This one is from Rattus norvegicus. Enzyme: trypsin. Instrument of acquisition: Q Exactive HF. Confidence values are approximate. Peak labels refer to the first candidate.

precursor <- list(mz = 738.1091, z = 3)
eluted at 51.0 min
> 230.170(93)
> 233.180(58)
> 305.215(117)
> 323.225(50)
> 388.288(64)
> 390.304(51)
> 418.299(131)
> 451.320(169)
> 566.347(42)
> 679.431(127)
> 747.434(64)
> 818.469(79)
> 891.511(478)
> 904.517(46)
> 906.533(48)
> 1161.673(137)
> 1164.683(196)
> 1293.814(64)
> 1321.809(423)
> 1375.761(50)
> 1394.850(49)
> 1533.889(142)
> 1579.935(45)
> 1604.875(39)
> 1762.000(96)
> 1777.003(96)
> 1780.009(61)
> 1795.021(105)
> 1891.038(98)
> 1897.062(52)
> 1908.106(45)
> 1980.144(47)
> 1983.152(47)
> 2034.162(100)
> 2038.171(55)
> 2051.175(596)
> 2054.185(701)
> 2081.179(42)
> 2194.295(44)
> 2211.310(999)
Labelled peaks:
mz,ion
451.320,y(1)
566.347,y(2)
679.431,y(3)
891.511,y(5)
1394.850,y(7)
1579.935,y(9)
1795.021,y(12)
418.299,b(1)
747.434,b(5)
818.469,b(6)
1321.809,b(8)
1533.889,b(10)
1762.000,b(12)
1777.003,y(12)-H2O
390.304,a(1)
1293.814,a(8)
305.215,cleaved tag
Possible peptides:
- (tmtpro)-IGSANAAK(tmtpro)PDLDK(tmtpro)	almost certain, 99%
Precursor mass error: +0.5 ppm
Share of listed intensity explained: 38%
Cleavages seen: 8 of 12
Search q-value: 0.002
Source protein: Mitochondrial import receptor subunit TOM70 (Tomm70, Q75Q39)
Organism: Rattus norvegicus
Measured neutral mass: 2211.305 Da